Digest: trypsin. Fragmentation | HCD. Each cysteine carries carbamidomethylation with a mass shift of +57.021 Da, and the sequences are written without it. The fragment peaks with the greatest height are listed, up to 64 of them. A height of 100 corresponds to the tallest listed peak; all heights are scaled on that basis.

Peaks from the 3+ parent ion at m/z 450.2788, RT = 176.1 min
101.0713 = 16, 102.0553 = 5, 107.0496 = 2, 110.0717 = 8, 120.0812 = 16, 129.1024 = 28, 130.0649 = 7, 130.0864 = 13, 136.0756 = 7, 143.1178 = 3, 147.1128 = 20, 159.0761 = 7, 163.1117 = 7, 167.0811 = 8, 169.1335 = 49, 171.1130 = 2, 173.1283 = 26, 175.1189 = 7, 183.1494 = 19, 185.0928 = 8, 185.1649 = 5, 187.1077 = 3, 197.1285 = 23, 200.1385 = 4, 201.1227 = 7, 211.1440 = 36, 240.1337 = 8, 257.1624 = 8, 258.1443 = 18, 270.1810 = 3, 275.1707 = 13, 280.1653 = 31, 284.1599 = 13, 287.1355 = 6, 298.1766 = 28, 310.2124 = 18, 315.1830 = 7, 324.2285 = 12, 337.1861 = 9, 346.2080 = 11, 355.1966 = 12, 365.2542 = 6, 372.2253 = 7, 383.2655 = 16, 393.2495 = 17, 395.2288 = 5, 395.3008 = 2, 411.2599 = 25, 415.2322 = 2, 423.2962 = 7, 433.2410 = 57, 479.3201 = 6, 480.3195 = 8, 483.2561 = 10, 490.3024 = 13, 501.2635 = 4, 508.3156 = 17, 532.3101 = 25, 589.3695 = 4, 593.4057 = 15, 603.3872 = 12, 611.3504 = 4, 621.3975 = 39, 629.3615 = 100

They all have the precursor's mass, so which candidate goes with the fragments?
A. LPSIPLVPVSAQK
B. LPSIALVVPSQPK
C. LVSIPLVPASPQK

LPSIPLVPVSAQK (A). Match counts for b and y ions: 12 for A, 5 for B and 3 for C.

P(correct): 0.95
Peak identities: y1 = 147.1128, y2 = 275.1707, y3 = 346.2080, y4 = 433.2410, y5 = 532.3101, y6 = 629.3615, y6²⁺ = 315.1830, b2 = 211.1440, b3 = 298.1766, b4 = 411.2599, b5 = 508.3156, b6 = 621.3975, y1-H2O = 129.1024, y1-NH3 = 130.0864, y2-H2O = 257.1624, y2-NH3 = 258.1443, y4-H2O = 415.2322, y6-H2O = 611.3504, b3-H2O = 280.1653, b4-H2O = 393.2495, b5-H2O = 490.3024, b6-H2O = 603.3872, a2 = 183.1494, a3 = 270.1810, a4 = 383.2655, a5 = 480.3195, a6 = 593.4057, int(SA) = 159.0761, int(PS-H2O) = 167.0811, int(VP-CO) = 169.1335, int(SI-CO) = 173.1283, int(PS) = 185.0928, int(VS) = 187.1077, int(VP) = 197.1285, int(SI) = 201.1227, int(PVS) = 284.1599, int(SAQ) = 287.1355, int(PLV) = 310.2124, int(IPL) = 324.2285, int(PVSA) = 355.1966, int(PSIP) = 395.2288, int(IPLV) = 423.2962, int(PVSAQ) = 483.2561, imm Q = 101.0713